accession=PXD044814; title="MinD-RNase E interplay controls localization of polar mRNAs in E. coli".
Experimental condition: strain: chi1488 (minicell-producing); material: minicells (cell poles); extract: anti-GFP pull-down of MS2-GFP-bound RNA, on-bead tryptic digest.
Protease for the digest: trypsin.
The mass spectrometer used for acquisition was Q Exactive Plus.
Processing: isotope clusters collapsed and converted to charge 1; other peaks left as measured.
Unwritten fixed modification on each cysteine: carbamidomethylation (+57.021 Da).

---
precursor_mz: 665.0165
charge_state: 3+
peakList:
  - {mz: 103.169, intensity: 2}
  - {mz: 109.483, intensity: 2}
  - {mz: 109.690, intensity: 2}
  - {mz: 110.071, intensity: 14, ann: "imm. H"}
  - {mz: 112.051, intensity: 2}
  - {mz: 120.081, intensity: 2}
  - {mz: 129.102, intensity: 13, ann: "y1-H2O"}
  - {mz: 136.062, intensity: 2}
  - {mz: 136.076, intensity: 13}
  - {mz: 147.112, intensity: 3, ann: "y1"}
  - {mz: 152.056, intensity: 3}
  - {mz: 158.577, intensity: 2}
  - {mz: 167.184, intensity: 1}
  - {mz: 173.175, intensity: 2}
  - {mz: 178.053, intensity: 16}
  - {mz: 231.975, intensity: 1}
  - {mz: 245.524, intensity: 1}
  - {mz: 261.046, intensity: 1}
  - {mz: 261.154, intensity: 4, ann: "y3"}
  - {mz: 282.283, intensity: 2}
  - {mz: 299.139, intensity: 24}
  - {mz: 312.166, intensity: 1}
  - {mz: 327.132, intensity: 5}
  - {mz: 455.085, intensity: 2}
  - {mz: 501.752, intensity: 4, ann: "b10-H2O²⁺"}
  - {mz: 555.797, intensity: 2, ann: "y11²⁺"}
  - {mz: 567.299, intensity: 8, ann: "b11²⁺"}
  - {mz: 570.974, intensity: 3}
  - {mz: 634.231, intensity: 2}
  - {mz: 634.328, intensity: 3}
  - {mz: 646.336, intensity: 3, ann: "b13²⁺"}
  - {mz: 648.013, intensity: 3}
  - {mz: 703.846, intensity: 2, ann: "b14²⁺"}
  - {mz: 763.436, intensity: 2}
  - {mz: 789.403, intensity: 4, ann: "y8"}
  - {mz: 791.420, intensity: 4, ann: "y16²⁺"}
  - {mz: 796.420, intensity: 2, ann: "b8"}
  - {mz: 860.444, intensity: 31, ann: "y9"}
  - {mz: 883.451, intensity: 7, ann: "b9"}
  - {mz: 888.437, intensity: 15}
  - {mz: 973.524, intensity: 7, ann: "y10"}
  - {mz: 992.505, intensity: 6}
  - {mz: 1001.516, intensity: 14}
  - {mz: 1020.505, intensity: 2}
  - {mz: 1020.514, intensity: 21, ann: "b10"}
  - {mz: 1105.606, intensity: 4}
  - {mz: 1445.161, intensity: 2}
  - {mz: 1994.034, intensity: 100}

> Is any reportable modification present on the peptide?
Yes, the following: cyclisation to pyroglutamate on the N-terminus.

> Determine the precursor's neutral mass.
Evaluating 3 × (m/z − 1.00728) gives 1992.028 Da.

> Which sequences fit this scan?
[Gln->pyro-Glu]-QATKGEVVSHIASDNVLGGK
ID confidence: 99%

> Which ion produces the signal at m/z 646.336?
m/z: 646.336 | Ion: b13²⁺ | Description: the first 13 residues (QATKGEVVSHIAS), charge 2+

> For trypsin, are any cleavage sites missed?
1 missed, following K4.